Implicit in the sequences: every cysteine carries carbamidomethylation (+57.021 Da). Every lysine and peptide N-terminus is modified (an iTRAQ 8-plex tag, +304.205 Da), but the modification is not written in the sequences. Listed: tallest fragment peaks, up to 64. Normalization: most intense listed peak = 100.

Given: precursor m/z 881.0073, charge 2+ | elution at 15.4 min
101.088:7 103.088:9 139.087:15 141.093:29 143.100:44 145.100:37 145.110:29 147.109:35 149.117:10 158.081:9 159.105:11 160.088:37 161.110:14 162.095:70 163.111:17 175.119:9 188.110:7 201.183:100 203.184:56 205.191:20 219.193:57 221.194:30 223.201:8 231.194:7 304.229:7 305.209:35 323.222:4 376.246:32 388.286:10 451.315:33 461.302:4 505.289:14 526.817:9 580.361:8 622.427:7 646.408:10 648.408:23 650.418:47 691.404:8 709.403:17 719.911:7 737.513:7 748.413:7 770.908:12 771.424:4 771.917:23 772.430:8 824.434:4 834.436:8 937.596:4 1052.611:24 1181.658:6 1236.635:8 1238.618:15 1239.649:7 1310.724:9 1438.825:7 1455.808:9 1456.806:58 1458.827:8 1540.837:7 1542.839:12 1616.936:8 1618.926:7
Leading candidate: AQ[Deamidated]KDEEK
Conf.: strong
Modified residues: deamidation on Q2
Molecular formula: C55[13C]21H129N18[15N]3O25
Share of listed intensity explained: 14%
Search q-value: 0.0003
Neutral mass: 1760.000 Da
Stretches of unproven order: none
Ion assignments: 376.246 b1, 451.315 y1, 505.289 b2, 526.817 b4(2+), 580.361 y2, 691.404 y3-H2O, 709.403 y3, 824.434 y4, 937.596 b3, 1052.611 b4, 1181.658 b5, 1310.724 b6

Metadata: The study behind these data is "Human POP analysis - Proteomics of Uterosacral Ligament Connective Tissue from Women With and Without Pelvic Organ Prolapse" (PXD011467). Origin (species): Homo sapiens. Cleavage enzyme: trypsin. Acquired on Q Exactive.